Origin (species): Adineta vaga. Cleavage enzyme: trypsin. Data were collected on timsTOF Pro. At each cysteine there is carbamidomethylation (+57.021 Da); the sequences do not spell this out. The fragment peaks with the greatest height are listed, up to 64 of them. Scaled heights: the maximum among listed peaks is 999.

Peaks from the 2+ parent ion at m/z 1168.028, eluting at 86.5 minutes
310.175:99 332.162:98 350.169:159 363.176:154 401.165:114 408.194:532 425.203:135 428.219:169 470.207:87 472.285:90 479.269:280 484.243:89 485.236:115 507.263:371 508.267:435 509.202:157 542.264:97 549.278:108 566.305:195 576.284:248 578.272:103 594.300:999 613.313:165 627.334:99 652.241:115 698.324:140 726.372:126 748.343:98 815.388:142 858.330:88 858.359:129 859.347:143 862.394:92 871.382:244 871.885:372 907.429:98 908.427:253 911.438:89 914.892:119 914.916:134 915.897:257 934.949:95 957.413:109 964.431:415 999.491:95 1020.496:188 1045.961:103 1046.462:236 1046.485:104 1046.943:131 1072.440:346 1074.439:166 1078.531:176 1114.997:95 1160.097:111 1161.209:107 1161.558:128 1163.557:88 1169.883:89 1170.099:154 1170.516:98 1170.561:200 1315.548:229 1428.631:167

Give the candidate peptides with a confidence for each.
{"LMYVSPSELGWDVCCLDYK": "secure"}

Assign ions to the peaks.
310.175 -> y2+; 332.162 -> YVS-H2O internal; 350.169 -> YVS internal; 401.165 -> SPSE internal; 408.194 -> b3+; 425.203 -> y3+; 479.269 -> a4+; 484.243 -> PSELG internal; 507.263 -> b4+; 566.305 -> a5+; 576.284 -> b5-H2O+; 594.300 -> b5+; 698.324 -> y5+; 858.359 -> y6+; 871.382 -> y14++; 871.885 -> y14++ 13C; 907.429 -> b8+; 914.892 -> y15++; 957.413 -> y7+; 964.431 -> y16++; 1020.496 -> b9+; 1045.961 -> y17++; 1046.462 -> y17++ 13C; 1072.440 -> y8+; 1315.548 -> y10+; 1428.631 -> y11+

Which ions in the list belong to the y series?
y2, y3, y5, y6, y7, y8, y10, y11, y14, y15, y16 and y17.

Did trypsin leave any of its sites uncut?
Count: 0.

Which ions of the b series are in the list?
b3, b4, b5, b8 and b9.